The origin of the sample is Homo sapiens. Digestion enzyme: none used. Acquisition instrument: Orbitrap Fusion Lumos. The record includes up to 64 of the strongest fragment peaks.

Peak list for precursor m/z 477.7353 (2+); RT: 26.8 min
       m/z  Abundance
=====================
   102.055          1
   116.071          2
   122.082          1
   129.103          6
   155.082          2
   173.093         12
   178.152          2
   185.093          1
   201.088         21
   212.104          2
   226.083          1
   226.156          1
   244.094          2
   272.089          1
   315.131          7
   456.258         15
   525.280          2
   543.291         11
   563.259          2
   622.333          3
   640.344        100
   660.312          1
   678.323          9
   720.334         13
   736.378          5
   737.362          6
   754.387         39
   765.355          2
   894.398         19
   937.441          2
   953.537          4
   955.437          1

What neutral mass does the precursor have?
Neutral mass: 953.456 Da; formula: (m/z − 1.00728) × 2.

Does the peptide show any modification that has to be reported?
Modifications to report: none.

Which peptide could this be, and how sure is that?
AENPSPRSP, 0.99

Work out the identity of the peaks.
102.055 = immonium E; 116.071 = y1+; 173.093 = a2+; 185.093 = y2-H2O+; 201.088 = b2+; 212.104 = NP internal; 226.083 = EN-H2O internal; 244.094 = EN internal; 315.131 = b3+; 456.258 = y4+; 525.280 = y5-H2O+; 543.291 = y5+; 622.333 = y6-H2O+; 640.344 = y6+; 736.378 = y7-H2O+; 737.362 = y7-NH3+; 754.387 = y7+

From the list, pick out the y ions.
y1, y4, y5, y6 and y7.

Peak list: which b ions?
b2 and b3.